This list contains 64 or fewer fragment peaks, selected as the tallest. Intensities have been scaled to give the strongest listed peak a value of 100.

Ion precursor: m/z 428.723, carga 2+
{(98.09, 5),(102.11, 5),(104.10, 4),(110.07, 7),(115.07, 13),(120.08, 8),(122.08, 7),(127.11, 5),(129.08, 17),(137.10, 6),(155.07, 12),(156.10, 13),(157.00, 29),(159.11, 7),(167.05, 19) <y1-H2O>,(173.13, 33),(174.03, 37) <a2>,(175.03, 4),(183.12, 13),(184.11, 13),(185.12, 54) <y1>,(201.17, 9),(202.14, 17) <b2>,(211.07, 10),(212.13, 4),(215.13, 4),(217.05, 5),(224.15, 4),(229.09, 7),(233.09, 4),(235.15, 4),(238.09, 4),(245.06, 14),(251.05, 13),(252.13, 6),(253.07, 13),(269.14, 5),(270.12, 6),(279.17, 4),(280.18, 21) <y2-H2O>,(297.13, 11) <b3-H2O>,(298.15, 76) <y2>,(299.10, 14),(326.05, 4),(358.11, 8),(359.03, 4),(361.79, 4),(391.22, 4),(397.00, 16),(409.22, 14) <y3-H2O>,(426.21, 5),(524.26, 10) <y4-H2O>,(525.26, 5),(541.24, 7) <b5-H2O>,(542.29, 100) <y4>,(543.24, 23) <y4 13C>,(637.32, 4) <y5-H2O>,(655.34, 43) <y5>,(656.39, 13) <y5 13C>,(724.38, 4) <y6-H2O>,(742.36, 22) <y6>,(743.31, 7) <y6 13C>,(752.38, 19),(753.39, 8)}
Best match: NSLDELR[Label:13C(6)15N(4)], 0.99
PTMs: a heavy SILAC label on R7 | Elemental formula: C28[13C]6H59N7[15N]4O14 | Theoretical neutral mass: 855.4326 Da | Intensity explained: 54% | Source protein: CD2-associated protein (CD2AP, Q9Y5K6) | Protein positions: 581-587 | Measured neutral mass: 855.431 Da | Stretches of unproven order: D4-E5

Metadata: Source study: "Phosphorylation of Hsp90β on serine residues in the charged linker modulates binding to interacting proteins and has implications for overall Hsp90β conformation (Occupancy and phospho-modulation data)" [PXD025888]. Species sampled: Homo sapiens. Acquisition was done on Orbitrap Fusion. Expect fragment mass errors of up to 0.5 m/z.